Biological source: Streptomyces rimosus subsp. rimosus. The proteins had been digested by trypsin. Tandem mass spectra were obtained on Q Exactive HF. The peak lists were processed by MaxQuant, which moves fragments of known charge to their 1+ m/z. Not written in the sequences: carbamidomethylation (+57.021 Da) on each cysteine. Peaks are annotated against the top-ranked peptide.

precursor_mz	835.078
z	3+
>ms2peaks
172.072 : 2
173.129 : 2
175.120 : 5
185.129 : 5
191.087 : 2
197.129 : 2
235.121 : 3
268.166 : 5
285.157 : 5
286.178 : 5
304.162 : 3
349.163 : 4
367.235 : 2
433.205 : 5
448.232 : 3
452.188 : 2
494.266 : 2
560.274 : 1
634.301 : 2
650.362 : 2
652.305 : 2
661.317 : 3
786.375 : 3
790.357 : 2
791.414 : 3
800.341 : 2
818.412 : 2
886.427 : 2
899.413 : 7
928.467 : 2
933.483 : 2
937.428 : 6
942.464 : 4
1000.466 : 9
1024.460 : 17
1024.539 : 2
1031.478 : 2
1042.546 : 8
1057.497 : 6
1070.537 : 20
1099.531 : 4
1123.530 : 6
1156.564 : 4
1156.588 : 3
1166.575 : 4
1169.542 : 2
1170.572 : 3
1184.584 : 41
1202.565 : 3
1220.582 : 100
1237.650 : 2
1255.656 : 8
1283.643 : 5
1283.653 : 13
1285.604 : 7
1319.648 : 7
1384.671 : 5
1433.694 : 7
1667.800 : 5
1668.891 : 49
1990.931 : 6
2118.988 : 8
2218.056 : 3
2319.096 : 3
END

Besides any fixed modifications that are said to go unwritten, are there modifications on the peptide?
Nope.

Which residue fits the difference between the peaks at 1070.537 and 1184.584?
With a residue mass of 114.043, asparagine (N) matches the gap of 114.047.

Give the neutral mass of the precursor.
From (m/z − 1.00728) × 3 we get 2502.212 Da.

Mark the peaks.
ion	m/z
y1	175.120
y2	304.162
y3	433.205
y5	661.317
y6	790.357
y7	937.428
y8	1024.460
y9	1123.530
y10	1220.582
y11	1319.648
y12	1433.694
y14	1667.800
y17	1990.931
y18^2	1031.478
y19	2118.988
y20	2218.056
y21	2319.096
b2	185.129
b3	286.178
b7	650.362
b10	933.483
b11	1070.537
b12	1184.584
b13	1283.653
y10-H2O	1202.565
b3-H2O	268.166
b4-H2O	367.235
b9-H2O	818.412
b12-H2O	1166.575
a11	1042.546
a12	1156.588
a13	1255.656
int(VP)	197.129
int(PH)	235.121
int(PHN)	349.163
int(PHNV)	448.232
int(PVSFE)	560.274

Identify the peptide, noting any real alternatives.
1) LATVGAHGEPHNVPVSFEIDEER | very high, 99%